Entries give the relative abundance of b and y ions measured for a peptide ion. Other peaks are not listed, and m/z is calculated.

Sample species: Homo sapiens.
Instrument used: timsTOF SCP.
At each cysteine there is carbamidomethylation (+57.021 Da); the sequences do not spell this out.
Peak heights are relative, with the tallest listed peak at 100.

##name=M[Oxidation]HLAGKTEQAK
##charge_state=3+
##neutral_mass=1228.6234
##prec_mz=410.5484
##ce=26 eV
mass      INTENSITY ion
285.102   65        b2
346.208   63        y3
381.211   70        y7++
398.186   17        b3
416.730   65        y8++
442.718   5         b8++
469.223   43        b4
473.272   69        y9++
475.251   100       y4
526.244   43        b5
541.801   76        y10++
576.299   91        y5
654.339   21        b6
704.394   25        y6
761.415   55        y7
832.452   27        y8
$$$$

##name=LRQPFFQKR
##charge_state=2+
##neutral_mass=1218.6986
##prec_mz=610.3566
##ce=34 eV
mass      INTENSITY ion
303.214   100       y2
431.272   43        y3
495.304   60        b4
578.341   48        y4
725.409   32        y5
822.462   33        y6
1045.594  51        b8
$$$$

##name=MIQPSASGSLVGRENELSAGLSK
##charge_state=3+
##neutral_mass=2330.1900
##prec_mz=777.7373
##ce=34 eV
mass      INTENSITY ion
245.132   29        b2
347.229   33        y3
373.190   100       b3
404.250   40        y4
475.287   21        y5
562.320   47        y6
630.831   69        y12++
675.404   42        y7
680.365   40        y13++
715.344   28        b7
736.907   45        y14++
780.423   22        y15++
808.934   45        y16++
852.450   44        y17++
887.968   39        y18++
918.489   16        y9
931.484   70        y19++
980.011   79        y20++
1044.040  43        y21++
1359.723  21        y13
$$$$

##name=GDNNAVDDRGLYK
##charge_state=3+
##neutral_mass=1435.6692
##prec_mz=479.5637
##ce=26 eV
mass      INTENSITY ion
310.176   32        y2
376.208   75        y6++
401.142   42        b4
433.722   100       y7++
472.179   67        b5
483.256   59        y8++
518.775   51        y9++
571.247   25        b6
575.796   43        y10++
632.818   27        y11++
636.383   28        y5
690.331   30        y12++
751.410   25        y6
866.437   23        y7
965.505   26        y8
1036.542  64        y9
$$$$

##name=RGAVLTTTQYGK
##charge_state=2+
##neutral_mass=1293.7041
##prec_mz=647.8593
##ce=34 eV
mass      INTENSITY ion
367.198   73        y3
384.235   100       b4
495.256   65        y4
497.319   60        b5
596.304   57        y5
598.367   28        b6
699.415   51        b7
800.462   43        b8
928.521   44        b9
$$$$

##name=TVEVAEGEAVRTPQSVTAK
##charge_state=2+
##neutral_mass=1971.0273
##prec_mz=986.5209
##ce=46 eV
mass      INTENSITY ion
429.234   40        b4
500.271   100       b5
505.298   67        y5
730.409   56        y7
886.415   43        b9
1141.585  54        b11
$$$$

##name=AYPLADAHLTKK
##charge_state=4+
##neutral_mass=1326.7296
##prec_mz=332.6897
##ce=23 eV
mass      INTENSITY ion
235.108   64        b2
376.255   32        y3
406.735   79        y7++
442.253   80        y8++
445.245   42        b4
489.340   100       y4
626.398   62        y5
697.436   20        y6
812.462   74        y7
$$$$

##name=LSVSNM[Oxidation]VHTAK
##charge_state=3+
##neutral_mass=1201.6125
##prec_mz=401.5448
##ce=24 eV
mass      INTENSITY ion
319.198   53        y3
408.705   87        y7++
452.221   100       y8++
456.257   47        y4
501.755   67        y9++
555.325   37        y5
702.360   64        y6
816.403   63        y7
903.435   47        y8
$$$$

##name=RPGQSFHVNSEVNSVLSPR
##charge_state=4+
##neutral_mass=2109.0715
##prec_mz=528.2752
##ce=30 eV
mass      INTENSITY ion
359.204   37        y3
455.238   50        b8++
472.288   100       y4
512.260   74        b9++
555.776   42        b10++
571.356   66        y5
601.312   26        y11++
620.297   63        b11++
658.388   60        y6
770.369   61        b14++
772.431   37        y7
810.401   11        b7
$$$$